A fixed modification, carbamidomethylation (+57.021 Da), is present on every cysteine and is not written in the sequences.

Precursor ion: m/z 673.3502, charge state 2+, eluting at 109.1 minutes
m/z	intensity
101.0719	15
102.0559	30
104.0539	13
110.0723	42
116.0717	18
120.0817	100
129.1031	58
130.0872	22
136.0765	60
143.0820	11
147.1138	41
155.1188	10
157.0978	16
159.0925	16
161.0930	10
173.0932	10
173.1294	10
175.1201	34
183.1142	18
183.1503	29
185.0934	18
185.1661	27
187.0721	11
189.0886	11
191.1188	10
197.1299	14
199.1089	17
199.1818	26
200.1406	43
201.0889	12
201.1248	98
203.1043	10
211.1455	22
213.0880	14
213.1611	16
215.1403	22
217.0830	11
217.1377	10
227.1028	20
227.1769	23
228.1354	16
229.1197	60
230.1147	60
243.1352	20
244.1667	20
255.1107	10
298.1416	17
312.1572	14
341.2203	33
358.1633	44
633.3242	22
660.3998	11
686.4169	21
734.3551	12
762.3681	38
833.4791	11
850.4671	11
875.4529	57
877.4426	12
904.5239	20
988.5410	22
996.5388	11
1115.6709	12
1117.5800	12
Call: DLEIIESEIER, 0.99
Elemental formula: C57H96N14O23 | Error: +6.4 ppm | Matched intensity: 27% | Source protein: Obg-like ATPase homolog (CAALFM_C604450WA, A0A1D8PQE7) | Location: 166-176 | Measured neutral mass: 1344.686 Da | Order not fixed by the main ion series: D1-L2, S7-E10
Assignments: 102.0559 = immonium E; 175.1201 = y(1); 201.1248 = a(2); 229.1197 = b(2); 358.1633 = b(3); 633.3242 = y(5); 762.3681 = y(6); 875.4529 = y(7); 988.5410 = y(8); 1117.5800 = y(9)

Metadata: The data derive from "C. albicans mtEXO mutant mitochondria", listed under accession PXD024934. The sample is from Candida albicans. Conditions of this sample: material: isolated mitochondria; extract: FASP trypsin digest. Digestion was done with trypsin. Spectra from LTQ Orbitrap Elite, fragmentation method HCD.